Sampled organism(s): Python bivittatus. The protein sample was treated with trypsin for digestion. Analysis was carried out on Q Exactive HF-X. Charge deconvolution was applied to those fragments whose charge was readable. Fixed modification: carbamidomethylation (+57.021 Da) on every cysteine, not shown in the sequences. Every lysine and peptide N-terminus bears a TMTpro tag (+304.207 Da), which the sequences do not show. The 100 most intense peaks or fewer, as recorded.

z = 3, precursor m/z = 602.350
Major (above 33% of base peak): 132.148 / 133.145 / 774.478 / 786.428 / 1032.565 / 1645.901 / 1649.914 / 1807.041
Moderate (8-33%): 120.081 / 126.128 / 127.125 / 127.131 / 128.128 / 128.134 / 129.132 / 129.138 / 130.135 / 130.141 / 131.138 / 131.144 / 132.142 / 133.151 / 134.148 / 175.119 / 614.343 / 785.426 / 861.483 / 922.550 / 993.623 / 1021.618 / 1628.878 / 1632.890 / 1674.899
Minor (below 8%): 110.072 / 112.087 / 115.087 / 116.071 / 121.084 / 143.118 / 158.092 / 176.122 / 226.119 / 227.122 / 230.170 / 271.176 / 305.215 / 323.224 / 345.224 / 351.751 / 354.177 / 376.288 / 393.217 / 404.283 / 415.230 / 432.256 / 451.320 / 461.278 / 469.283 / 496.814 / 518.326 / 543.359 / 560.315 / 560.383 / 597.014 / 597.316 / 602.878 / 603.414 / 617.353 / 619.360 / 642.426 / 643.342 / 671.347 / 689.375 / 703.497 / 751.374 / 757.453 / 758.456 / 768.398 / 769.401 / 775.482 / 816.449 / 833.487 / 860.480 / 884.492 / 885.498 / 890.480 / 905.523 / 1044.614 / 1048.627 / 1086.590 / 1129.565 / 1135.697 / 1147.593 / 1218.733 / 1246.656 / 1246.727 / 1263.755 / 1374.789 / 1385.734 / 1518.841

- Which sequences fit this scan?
  1. VRVDFVPQQSGLR, probability 0.99

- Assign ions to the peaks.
  112.087 is immonium R-NH3, 120.081 is immonium F, 121.084 is immonium F M+1, 126.128 is reporter ion, 127.125 is reporter ion, 127.131 is reporter ion, 128.128 is reporter ion, 128.134 is reporter ion, 129.132 is reporter ion, 129.138 is reporter ion, 130.135 is reporter ion, 130.141 is reporter ion, 131.138 is reporter ion, 131.144 is reporter ion, 132.142 is reporter ion, 132.148 is reporter ion, 133.145 is reporter ion, 133.151 is reporter ion, 134.148 is reporter ion, 158.092 is y1-NH3+, 175.119 is y1+, 176.122 is y1+ M+1, 271.176 is y2-NH3+, 305.215 is whole tag, 345.224 is y3+, 354.177 is PQQ internal, 376.288 is a1+, 393.217 is y7++, 404.283 is b1+, 415.230 is y4-NH3+, 432.256 is y4+, 461.278 is b5++, 543.359 is b2-NH3+, 560.315 is y5+, 560.383 is b2+, 642.426 is b3-NH3+, 671.347 is y6-NH3+, 757.453 is b4-NH3+, 768.398 is y7-NH3+, 774.478 is b4+, 775.482 is b4+ M+1, 785.426 is y7+, 884.492 is y8+, 1129.565 is y10-NH3+

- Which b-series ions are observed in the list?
  b1, b2, b4 and b5.

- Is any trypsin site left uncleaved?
  missed=1; after R2.

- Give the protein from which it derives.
  Protein-glutamine gamma-glutamyltransferase 2 (TGM2, A0A9F3QUC0), residues 589 to 601.